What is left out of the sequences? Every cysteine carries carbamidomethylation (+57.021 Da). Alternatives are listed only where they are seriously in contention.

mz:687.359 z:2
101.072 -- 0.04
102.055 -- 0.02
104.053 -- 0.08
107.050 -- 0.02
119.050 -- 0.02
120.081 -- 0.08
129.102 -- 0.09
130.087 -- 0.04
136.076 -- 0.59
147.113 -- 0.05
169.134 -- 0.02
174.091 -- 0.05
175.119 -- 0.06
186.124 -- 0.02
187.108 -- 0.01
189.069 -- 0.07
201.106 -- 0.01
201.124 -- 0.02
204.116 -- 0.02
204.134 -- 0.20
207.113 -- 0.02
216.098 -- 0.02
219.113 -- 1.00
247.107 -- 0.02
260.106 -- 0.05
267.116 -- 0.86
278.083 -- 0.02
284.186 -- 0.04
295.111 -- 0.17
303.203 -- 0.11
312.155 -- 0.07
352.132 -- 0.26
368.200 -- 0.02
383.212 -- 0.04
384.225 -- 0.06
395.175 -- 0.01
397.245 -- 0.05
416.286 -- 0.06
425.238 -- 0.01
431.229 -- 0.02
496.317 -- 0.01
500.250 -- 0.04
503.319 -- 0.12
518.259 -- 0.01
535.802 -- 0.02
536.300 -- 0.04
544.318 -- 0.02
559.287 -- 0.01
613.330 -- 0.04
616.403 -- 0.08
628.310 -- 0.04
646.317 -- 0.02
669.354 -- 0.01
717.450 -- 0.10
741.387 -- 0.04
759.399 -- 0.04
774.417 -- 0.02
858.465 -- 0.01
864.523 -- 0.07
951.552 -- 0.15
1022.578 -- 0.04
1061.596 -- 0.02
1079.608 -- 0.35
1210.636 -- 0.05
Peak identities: 147.11 -> y1 +K | 204.13 -> y2 +G | 303.20 -> y3 +V | 416.29 -> y4 +L | 503.32 -> y5 +S | 616.40 -> y6 +L | 717.45 -> y7 +T | 864.52 -> y8 +F | 951.55 -> y9 +S | 1079.61 -> y11 +GA | 295.11 -> b2 +YM | 352.13 -> b3 +G | 129.10 -> y1-H2O | 130.09 -> y1-NH3 | 186.12 -> y2-H2O | 187.11 -> y2-NH3 | 1061.60 -> y11-H2O | 267.12 -> a2 | 189.07 -> MG internal | 201.12 -> LS internal | 216.10 -> GAS internal | 260.11 -> MGA internal | 104.05 -> M immonium | 120.08 -> F immonium | 136.08 -> Y immonium
Possible identities:
1. YMGASFTLSLVGK [confident, 99%]
Chemical formula: C63H100N14O18S
Explained intensity: 64%
Bond coverage: 11 of 12
Source protein: Type VI secretion protein (MXAN_4808, Q1D304)
Residues: 478-490
Species: Myxococcus xanthus
Neutral mass: 1372.703 Da

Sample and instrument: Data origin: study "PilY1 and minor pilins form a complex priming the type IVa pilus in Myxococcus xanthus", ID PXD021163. The sample comes from Myxococcus xanthus DK 1622. Sample details: strain: DK1622 derivative. Proteins were digested with trypsin. The measurements were made on Q Exactive.